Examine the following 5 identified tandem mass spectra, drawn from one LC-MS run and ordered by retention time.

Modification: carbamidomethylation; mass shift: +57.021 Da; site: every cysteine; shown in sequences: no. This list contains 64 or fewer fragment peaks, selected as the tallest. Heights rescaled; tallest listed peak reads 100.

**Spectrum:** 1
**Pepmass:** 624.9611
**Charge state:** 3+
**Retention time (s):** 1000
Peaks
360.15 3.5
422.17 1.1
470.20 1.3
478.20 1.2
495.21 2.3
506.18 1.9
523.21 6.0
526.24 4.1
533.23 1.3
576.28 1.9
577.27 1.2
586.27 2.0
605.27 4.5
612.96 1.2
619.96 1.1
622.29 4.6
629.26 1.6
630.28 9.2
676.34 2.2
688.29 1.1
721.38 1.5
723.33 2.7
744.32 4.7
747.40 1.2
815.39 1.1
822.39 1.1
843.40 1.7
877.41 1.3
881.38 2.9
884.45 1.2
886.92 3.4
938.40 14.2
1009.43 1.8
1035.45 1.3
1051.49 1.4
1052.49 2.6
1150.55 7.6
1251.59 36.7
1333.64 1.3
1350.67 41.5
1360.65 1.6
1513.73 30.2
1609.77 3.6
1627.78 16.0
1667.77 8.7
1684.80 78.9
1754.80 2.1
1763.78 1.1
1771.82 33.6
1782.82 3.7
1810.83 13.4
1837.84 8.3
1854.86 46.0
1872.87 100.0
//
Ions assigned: b4 (360.15), a5 (495.21), b5-NH3 (506.18), b5 (523.21), y9++ (526.24), y4 (533.23), y5 (630.28), b7 (723.33), y6 (744.32), b8 (822.39), y16-H2O++ (877.41), y7 (881.38), y8 (938.40), y9 (1051.49), y10 (1150.55), y11 (1251.59), y12-NH3 (1333.64), y12 (1350.67), y13 (1513.73), y14-H2O (1609.77), y14 (1627.78), y15-NH3 (1667.77), y15 (1684.80), y16-NH3 (1754.80), y16 (1771.82), precursor (1872.87)
Best hit: TSGNYVTVIGHNPDENR
Assignment confidence: firm
Other candidates: none in contention
Mass error: -7.9 ppm; Cleavages seen: 13 of 16; Neutral mass: 1871.861 Da; Order not fixed by the main ion series: D14-R17

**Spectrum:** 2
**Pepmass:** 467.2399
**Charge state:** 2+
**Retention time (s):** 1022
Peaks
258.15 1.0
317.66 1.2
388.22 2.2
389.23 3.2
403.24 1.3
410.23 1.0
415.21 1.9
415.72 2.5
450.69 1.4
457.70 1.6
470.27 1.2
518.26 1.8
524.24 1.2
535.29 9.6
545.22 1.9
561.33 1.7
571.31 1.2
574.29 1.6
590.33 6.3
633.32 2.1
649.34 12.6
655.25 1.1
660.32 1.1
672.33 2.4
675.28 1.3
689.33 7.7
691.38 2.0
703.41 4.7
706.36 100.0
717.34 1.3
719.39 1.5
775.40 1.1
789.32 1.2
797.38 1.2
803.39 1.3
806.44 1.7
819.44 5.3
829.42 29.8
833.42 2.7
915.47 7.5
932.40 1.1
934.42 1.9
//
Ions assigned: y3 (388.22), y7++ (410.23), y4-NH3 (518.26), y4 (535.29), y5 (649.34), y6-NH3 (689.33), y6 (706.36), y7 (819.44)
Best hit: NLGNFVNR
Assignment confidence: good
Other candidates: none in contention
Mass error: -18.8 ppm; Cleavages seen: 5 of 7; Neutral mass: 932.465 Da; Order not fixed by the main ion series: V6-R8

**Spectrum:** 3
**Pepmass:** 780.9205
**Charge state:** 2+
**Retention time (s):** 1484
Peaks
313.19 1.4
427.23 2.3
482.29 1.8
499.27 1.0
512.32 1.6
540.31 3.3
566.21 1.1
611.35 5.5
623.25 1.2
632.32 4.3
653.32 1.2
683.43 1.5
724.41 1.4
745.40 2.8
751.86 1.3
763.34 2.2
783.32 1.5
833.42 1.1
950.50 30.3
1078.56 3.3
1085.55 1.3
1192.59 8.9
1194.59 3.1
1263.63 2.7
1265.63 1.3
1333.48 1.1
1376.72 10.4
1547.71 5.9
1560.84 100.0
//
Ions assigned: y4 (482.29), b7 (540.31), b8 (611.35), y13++ (632.32), y6 (724.41), y15++ (745.40), y8 (950.50), y10 (1078.56), y12 (1192.59), y13 (1263.63), y14 (1376.72), precursor (1560.84)
Best hit: ALLAGGGAPEIEVAHR
Assignment confidence: firm
Other candidates: none in contention
Mass error: -10.0 ppm; Cleavages seen: 9 of 15; Neutral mass: 1559.826 Da; Order not fixed by the main ion series: P9-E10, I11-E12, V13-R16

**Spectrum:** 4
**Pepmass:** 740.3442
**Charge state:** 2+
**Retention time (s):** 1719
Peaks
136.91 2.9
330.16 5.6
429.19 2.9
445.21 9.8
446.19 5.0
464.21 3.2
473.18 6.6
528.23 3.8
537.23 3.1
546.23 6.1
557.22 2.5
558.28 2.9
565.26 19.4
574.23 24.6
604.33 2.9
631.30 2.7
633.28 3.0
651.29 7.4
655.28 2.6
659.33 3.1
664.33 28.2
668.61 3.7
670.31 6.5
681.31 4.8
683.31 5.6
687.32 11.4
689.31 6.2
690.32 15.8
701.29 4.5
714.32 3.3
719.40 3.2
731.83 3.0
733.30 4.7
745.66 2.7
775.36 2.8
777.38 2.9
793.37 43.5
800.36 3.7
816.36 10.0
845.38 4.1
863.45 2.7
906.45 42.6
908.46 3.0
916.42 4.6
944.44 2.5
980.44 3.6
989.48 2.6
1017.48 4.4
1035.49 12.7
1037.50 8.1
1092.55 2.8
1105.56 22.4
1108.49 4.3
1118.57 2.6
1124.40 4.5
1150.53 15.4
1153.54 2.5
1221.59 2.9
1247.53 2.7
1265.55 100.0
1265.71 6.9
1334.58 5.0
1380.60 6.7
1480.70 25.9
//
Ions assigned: b3 (330.16), y4 (464.21), int(IDDE) (473.18), a5 (546.23), y5 (565.26), b5 (574.23), y11++ (633.28), y6 (664.33), y12-NH3++ (681.31), b6 (687.32), precursor-NH3++ (731.83), y7-H2O (775.36), y7 (793.37), b7 (816.36), y8 (906.45), y9-H2O (1017.48), y9 (1035.49), y10 (1150.53), y11-H2O (1247.53), y11 (1265.55)
Best hit: TIDDELEVTEGMK
Assignment confidence: firm
Other candidates: none in contention
Mass error: -4.9 ppm; Cleavages seen: 8 of 12; Neutral mass: 1478.674 Da; Order not fixed by the main ion series: T1-I2, E10-K13

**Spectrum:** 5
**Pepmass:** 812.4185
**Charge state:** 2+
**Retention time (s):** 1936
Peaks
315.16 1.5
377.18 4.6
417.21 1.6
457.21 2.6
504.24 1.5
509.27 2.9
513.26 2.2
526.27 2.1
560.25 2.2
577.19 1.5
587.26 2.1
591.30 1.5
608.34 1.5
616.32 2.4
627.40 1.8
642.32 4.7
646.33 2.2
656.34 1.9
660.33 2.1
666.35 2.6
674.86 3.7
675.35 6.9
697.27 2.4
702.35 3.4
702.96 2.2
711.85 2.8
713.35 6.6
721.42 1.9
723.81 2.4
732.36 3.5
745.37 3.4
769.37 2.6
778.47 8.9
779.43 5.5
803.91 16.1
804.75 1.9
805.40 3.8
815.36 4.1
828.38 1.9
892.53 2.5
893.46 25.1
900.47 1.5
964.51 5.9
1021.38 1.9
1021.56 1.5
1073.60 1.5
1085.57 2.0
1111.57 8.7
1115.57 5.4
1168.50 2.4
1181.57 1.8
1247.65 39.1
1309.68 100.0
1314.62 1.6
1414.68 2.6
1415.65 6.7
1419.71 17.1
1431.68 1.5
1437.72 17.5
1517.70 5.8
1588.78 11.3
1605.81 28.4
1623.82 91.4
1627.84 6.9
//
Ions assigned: b3 (377.18), b4-NH3 (457.21), y12-NH3++ (666.35), y12++ (674.86), y7 (779.43), precursor-NH3++ (803.91), b7-NH3 (828.38), y8 (892.53), y9 (1021.56), y11 (1247.65), precursor (1623.82)
Best hit: QFTPEEISSM[Oxidation]VLVK
Assignment confidence: good
Other candidates: none in contention
Mass error: -0.1 ppm; Cleavages seen: 5 of 13; Neutral mass: 1622.822 Da; Order not fixed by the main ion series: Q1-F2, P4-E5, S8-K14

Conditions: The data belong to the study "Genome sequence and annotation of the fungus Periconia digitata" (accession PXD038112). The analysed material came from Periconia digitata. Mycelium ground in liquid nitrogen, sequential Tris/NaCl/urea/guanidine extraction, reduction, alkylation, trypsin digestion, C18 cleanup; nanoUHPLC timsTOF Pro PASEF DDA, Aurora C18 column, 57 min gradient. The sample: strain: Y3 (CNCM I-4278); material: mycelium. The sample was digested using trypsin. Note that the instrument was timsTOF Pro.